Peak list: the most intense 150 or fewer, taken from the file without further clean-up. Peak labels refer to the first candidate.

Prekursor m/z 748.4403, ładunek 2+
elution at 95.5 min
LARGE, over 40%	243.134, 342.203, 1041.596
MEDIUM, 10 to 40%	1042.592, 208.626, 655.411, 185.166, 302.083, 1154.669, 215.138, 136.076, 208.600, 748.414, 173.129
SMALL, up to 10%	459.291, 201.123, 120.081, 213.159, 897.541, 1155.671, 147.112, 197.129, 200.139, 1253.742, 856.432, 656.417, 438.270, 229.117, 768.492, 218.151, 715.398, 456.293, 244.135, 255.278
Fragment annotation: 147.11 -> y1 +K; 218.15 -> y2 +A; 459.29 -> y4 +LQ; 655.41 -> y6 +PV; 768.49 -> y7 +L; 897.54 -> y8 +E; 1041.60 -> y10 +GS; 1154.67 -> y11 +I; 1253.74 -> y12 +V; 243.13 -> b2 +LE; 342.20 -> b3 +V; 200.14 -> y2-H2O; 201.12 -> y2-NH3; 215.14 -> a2; 185.17 -> internal-VI-CO; 197.13 -> internal-PV; 213.16 -> internal-VI; 229.12 -> internal-EV; 438.27 -> internal-PVLQ; 244.14 -> b2 isotope; 656.42 -> y6 isotope; 1042.59 -> y10 isotope; 1155.67 -> y11 isotope
Top candidate: LEVIGSELPVLQAK, probability 0.99
Mods: none; Formula: C68H118N16O21; Calculated monoisotopic mass: 1494.8657 Da; Explained intensity: 73%; Cleavages seen: 9 of 13; Protein match: Uncharacterized protein (BSQ49_12185, A0A3Q8CL68); Position in protein: 5-18; Taxon: Liquorilactobacillus hordei

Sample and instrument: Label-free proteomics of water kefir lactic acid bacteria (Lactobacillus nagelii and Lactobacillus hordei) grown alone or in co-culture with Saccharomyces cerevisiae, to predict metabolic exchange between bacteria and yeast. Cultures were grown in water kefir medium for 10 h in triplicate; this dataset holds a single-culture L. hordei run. The sample: organism: Liquorilactobacillus hordei; strain: TMW 1.1822; material: whole culture cells; treatment: none (single culture); time: 10 hour; medium: water kefir medium. Digest: trypsin. Recorded with HCD fragmentation (instrument: Q Exactive HF).